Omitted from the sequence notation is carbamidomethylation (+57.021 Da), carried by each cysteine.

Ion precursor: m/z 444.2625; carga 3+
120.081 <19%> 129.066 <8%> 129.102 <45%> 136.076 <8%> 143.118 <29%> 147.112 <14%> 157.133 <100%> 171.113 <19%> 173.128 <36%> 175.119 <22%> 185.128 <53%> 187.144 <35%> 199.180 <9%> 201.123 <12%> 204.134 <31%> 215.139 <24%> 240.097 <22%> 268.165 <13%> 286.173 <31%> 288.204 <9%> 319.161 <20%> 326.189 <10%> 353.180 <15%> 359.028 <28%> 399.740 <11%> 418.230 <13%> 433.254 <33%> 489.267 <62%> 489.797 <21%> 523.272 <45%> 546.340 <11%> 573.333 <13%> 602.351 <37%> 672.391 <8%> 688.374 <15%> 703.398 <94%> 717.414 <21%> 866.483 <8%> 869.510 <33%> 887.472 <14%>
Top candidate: [Gln->pyro-Glu]-QQLLTLKPNHR (0.90)
PTMs: cyclisation to pyroglutamate on the N-terminus
Elemental formula: C59H99N19O16
Calculated mass: 1329.7517 Da
Precursor mass error: +10.5 ppm
Bond coverage: 6 of 10
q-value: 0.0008
Precursor neutral mass: 1329.766 Da
Order taken from the database: Q1-Q2, T5-L6, P8-H10
Assignments: 175.119 y1, 240.097 b2, 326.189 y5 2+, 353.180 b3, 433.254 y7 2+, 489.797 y8 2+, 523.272 y4, 546.340 y9 2+

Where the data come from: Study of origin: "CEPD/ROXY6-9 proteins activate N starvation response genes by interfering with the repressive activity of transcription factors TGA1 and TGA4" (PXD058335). This sample is of Arabidopsis thaliana origin. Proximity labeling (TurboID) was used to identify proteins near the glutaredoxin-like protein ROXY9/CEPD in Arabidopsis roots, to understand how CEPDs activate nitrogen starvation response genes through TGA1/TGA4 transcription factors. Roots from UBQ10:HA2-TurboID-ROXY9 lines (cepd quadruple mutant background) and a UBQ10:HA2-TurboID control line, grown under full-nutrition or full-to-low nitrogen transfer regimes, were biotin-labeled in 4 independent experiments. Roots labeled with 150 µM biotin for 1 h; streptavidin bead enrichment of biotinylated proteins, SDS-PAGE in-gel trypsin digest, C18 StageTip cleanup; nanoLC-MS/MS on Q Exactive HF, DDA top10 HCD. The sample: strain: Col-0; material: root; treatment: biotin 150 µM, 1 h; extract: streptavidin pull-down of biotinylated proteins. Proteins were proteolysed with trypsin. MS/MS acquired on Q Exactive HF. The peak lists were processed by MaxQuant, which moves fragments of known charge to their 1+ m/z.